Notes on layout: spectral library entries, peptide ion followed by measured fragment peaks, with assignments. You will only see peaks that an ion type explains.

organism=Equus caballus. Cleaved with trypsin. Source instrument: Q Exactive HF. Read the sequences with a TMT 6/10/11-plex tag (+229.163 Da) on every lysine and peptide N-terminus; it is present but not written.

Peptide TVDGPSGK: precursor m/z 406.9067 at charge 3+
145.061	2	internal-SG
155.081	6	internal-GP
157.097	8	internal-PS-CO
185.092	4	internal-PS
215.102	2	internal-VD
224.103	5	internal-GPS-H2O
230.170	25	tag ion
242.113	2	internal-GPS
303.222	35	a1
309.194	8	y4++
376.275	23	y1
402.291	15	a2
412.275	7	b2-H2O
430.286	25	b2
433.297	77	y2
502.318	8	y3-H2O
520.329	100	y3
527.302	12	b3-H2O
545.313	28	b3
574.338	5	a4
584.323	29	b4-H2O
599.371	2	y4-H2O
602.334	42	b4
617.382	5	y4
656.391	2	y5-H2O
Reliability: confident

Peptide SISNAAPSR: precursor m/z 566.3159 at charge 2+
112.087	24	R-NH3 immonium
157.097	8	internal-PS-CO
158.092	28	y1-NH3
175.119	100	y1
185.092	16	internal-PS
230.170	95	tag ion
245.124	20	y2-NH3
273.119	9	internal-SNA
289.206	22	a1
317.202	51	b1
342.177	91	y3-NH3
359.204	35	y3
402.291	11	a2
413.214	12	y4-NH3
430.240	12	y4
430.286	20	b2
501.277	11	y5
517.318	17	b3
557.314	25	parent-H2O++
598.294	7	y6-NH3
615.321	10	y6
631.361	67	b4
674.403	22	a5
702.352	32	y7
702.398	78	b5
745.440	13	a6
773.435	83	b6
815.438	29	y8
Reliability: confident

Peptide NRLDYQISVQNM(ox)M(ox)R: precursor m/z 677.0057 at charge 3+
112.087	6	R-NH3 immonium
136.076	23	Y immonium
158.092	8	y1-NH3
175.119	21	y1
230.170	53	tag ion
250.661	9	b2++
258.156	6	y2-CH4SO
364.716	100	b4++
446.247	6	b5++
483.288	7	b2-NH3
510.277	37	b6++
566.819	14	b7++
601.331	9	b8-H2O++
610.335	26	b8++
647.292	7	y5-CH4SO
650.865	7	b9-H2O++
655.677	31	parent-CH4SO+++
659.870	10	b9++
711.398	27	b4-NH3
723.898	16	b10++
728.424	10	b4
780.919	12	b11++
833.393	9	y7-CH4SO
891.489	5	b5
1002.520	10	b6-NH3
1019.547	10	b6
Reliability: confident

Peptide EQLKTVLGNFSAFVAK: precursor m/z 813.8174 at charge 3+
120.081	36	F immonium
230.170	100	tag ion
331.217	7	a1
359.212	21	b1
376.275	59	y1
447.312	83	y2
479.310	23	b4++
487.271	16	b2
529.834	35	b5++
546.381	44	y3
579.368	56	b6++
600.354	12	b3
635.910	43	b7++
664.420	20	b8++
693.449	44	y4
721.443	69	b9++
764.487	34	y5
794.976	27	b10++
808.151	18	parent-NH3+++
829.486	18	b11-H2O++
838.493	41	b11++
851.518	36	y6
865.006	15	b12-H2O++
874.011	30	b12++
947.547	18	b13++
957.612	6	b4
998.588	10	y7
1032.602	7	b15++
1058.660	8	b5
1112.621	11	y8
1157.728	9	b6
1169.651	20	y9
1270.812	7	b7
1282.734	18	y10
1441.877	6	b9
Reliability: confident